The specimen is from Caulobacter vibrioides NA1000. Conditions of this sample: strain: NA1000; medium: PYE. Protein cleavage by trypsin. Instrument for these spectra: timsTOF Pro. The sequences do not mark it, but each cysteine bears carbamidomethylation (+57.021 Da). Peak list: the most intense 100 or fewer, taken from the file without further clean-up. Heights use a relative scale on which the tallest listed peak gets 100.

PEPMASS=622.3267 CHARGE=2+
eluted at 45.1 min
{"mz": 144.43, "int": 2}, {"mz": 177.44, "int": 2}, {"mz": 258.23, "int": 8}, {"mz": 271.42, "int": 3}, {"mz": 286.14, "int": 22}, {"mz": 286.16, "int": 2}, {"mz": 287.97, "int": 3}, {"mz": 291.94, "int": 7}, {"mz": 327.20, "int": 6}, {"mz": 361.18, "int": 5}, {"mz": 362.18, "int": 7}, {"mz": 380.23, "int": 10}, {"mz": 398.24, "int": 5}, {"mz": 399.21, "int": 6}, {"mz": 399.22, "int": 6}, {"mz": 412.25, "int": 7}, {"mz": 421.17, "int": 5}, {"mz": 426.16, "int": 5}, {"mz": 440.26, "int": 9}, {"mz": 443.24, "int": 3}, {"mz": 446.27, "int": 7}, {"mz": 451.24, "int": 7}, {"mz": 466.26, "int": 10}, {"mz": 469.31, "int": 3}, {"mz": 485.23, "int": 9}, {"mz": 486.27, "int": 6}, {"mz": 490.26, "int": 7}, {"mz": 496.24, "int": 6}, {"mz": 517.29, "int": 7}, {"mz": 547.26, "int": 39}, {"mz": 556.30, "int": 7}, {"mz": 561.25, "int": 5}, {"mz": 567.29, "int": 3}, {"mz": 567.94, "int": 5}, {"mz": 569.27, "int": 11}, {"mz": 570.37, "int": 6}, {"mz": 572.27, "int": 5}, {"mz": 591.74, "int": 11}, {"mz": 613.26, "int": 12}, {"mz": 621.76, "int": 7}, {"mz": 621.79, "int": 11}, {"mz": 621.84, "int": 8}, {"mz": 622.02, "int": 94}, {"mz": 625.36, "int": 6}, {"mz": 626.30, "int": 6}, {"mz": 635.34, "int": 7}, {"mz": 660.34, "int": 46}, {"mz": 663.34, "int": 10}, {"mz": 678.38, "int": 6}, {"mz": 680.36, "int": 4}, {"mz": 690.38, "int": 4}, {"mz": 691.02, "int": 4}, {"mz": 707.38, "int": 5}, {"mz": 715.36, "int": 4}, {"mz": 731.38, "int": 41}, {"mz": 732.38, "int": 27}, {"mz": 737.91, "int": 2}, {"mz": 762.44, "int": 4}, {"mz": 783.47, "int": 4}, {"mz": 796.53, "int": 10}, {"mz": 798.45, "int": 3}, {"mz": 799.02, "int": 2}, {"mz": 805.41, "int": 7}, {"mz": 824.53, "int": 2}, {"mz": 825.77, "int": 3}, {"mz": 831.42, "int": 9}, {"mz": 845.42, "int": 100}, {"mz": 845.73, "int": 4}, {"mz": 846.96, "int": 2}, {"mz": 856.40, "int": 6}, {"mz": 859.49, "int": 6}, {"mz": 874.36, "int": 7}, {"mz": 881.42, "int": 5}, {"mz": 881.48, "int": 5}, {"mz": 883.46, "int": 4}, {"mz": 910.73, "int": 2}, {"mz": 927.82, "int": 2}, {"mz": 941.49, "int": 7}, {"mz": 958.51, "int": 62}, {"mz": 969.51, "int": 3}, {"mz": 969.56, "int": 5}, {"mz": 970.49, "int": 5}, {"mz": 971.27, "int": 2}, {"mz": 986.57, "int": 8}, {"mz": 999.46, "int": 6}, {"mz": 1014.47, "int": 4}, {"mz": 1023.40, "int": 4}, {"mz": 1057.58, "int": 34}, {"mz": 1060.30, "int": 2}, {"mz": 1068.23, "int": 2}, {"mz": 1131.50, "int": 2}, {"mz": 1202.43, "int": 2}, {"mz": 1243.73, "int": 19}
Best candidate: DAVLNALWADR (confidence 0.99)
Modifications: none
Elemental formula: C55H86N16O17
Theoretical neutral mass: 1242.6357 Da
Precursor error: +2.5 ppm
Matched intensity: 47%
Bond coverage: 7 of 10
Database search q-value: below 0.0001
Species: Caulobacter vibrioides
Precursor neutral mass: 1242.639 Da
Peaks accounted for:
286.14: b3
327.20: internal VLN
361.18: y3
398.24: internal AVLN
399.22: b4
412.25: internal LNAL
496.24: b5-NH3
547.26: y4
556.30: y10-NH3(2+)
567.29: b6-NH3
660.34: y5
680.36: b7-NH3
731.38: y6
732.38: y6 M+1
845.42: y7
883.46: b8
941.49: y8-NH3
958.51: y8
1057.58: y9